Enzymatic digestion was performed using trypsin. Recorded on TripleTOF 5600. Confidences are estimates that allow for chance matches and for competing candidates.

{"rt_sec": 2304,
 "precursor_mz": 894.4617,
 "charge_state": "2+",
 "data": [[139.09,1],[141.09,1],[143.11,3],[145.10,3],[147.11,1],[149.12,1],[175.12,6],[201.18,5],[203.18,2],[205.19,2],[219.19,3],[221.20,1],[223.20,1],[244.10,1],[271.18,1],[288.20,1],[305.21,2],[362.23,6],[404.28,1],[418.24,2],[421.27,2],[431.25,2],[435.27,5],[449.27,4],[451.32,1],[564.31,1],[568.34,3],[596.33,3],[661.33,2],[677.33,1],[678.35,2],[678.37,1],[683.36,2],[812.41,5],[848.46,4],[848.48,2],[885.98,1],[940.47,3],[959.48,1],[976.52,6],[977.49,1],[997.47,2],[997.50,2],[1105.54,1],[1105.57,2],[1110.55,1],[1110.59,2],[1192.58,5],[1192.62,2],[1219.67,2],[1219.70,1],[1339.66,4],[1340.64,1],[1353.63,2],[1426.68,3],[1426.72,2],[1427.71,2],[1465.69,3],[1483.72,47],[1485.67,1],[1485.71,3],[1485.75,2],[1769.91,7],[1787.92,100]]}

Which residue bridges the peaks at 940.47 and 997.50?
The peaks are 57.03 apart, matching glycine (G) with residue mass 57.02.

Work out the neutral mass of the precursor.
Taking the proton mass 1.00728 off the m/z and then multiplying by 2 gives 1786.909 Da.

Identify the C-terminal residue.
Residue: arginine (R).

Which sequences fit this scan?
[+304.2054]-GSFSEQGINEFLR 99%

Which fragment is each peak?
y_1 = 175.12 | y_2-NH3 = 271.18 | y_2 = 288.20 | tag ion = 305.21 | b_1 = 362.23 | y_3-NH3 = 418.24 | a_2 = 421.27 | b_2-H2O = 431.25 | y_3 = 435.27 | b_2 = 449.27 | y_4 = 564.31 | a_3 = 568.34 | b_3 = 596.33 | y_5-NH3 = 661.33 | y_5 = 678.35 | b_4 = 683.36 | b_5 = 812.41 | y_7 = 848.46 | b_6 = 940.47 | y_8-NH3 = 959.48 | y_8 = 976.52 | b_7 = 997.50 | y_9 = 1105.57 | b_8 = 1110.59 | y_10 = 1192.58 | y_11 = 1339.66 | y_12 = 1426.68 | b_11-NH3 = 1483.72 | prec = 1787.92

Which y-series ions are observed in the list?
y1, y2, y3, y4, y5, y7, y8, y9, y10, y11 and y12.

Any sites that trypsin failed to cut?
None present.

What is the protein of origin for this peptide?
Protein disulfide-isomerase A6 (PDIA6, A0ABI7X3W3), residues 374 to 386.

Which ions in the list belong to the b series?
b1, b2, b3, b4, b5, b6, b7 and b8.